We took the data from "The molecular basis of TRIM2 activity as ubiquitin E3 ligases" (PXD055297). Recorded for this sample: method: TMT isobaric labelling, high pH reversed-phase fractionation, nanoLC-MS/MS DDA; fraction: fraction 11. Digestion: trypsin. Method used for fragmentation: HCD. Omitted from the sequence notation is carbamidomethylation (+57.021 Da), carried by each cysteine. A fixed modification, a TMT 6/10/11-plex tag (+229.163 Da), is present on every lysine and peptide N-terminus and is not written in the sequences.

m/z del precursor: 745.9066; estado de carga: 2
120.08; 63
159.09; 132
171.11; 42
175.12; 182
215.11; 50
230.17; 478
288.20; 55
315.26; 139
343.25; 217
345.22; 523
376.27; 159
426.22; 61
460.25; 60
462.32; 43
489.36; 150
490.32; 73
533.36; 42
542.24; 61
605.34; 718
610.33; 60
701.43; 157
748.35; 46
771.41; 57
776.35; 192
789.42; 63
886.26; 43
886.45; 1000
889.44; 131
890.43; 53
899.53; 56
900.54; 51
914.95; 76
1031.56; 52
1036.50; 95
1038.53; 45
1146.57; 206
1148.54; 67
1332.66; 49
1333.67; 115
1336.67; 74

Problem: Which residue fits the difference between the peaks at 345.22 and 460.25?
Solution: Gap 115.03: aspartate (D), residue mass 115.03.

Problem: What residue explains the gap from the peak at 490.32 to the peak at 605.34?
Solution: Here the gap is 115.02, a match for aspartate (D) with its residue mass of 115.03.

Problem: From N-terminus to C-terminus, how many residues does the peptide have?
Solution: Residues: 11.

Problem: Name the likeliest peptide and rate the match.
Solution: LFDPSLEDIGR, probability 99%

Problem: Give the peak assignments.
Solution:
mz,ion
175.12,y1
345.22,y3
460.25,y4
886.45,y8
1148.54,y10
343.25,b1
490.32,b2
605.34,b3
789.42,b5
1031.56,b7
1146.57,b8
215.11,y2-NH3
771.41,y7-H2O
315.26,a1
462.32,a2
171.11,internal IG
542.24,internal PSLED
120.08,imm F
230.17,tag ion

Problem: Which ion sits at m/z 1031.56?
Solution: m/z 1031.56, ion b7, the first 7 residues (LFDPSLE), charge 1+.

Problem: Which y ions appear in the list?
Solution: y1, y3, y4, y8 and y10.